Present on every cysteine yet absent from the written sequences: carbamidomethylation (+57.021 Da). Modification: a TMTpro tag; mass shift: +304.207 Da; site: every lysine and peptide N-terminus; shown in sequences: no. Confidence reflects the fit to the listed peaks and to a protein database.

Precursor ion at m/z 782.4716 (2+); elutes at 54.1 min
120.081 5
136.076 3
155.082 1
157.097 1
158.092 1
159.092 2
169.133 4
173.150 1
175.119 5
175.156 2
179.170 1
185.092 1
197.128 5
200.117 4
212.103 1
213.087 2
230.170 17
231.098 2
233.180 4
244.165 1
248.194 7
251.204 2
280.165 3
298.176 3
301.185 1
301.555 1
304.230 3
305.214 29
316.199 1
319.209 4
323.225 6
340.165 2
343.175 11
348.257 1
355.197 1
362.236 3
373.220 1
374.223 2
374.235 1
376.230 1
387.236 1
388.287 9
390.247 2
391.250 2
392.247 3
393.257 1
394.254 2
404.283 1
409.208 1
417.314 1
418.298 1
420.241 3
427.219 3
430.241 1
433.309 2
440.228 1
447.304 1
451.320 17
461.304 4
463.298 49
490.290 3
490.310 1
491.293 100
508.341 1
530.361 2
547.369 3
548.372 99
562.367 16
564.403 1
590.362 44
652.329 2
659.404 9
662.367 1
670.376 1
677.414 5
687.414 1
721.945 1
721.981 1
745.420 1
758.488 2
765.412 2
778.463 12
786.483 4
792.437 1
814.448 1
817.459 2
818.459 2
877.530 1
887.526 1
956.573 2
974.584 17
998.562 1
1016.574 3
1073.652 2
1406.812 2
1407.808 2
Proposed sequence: WVPVTEPK
Reliability: 99%
Formula: C62[13C]14H120N12[15N]4O18
Calculated mass: 1562.9318 Da
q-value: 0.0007
Protein: B-cell CLL/lymphoma 7 protein family member A (Bcl7a, A0A0G2K1R2)
Organism: Rattus norvegicus
Observed mass: 1562.929 Da
Order not shown by the fragments: none
Marked peaks: 451.320 y1; 548.372 y2; 677.414 y3; 778.463 y4; 877.530 y5; 974.584 y6; 1073.652 y7; 491.293 b1; 590.362 b2; 687.414 b3; 786.483 b4; 887.526 b5; 1016.574 b6; 433.309 y1-H2O; 530.361 y2-H2O; 659.404 y3-H2O; 956.573 y6-H2O; 998.562 b6-H2O; 463.298 a1; 562.367 a2; 758.488 a4; 169.133 int(VP-CO); 197.128 int(VP); 213.087 int(TE-H2O); 231.098 int(TE); 280.165 int(PVT-H2O); 298.176 int(PVT); 427.219 int(PVTE); 159.092 W immonium; 305.214 intact tag

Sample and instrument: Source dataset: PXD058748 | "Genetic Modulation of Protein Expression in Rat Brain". The analysed material came from Rattus norvegicus. Proteolytic enzyme: trypsin. MS/MS on Orbitrap Fusion, fragmentation by HCD.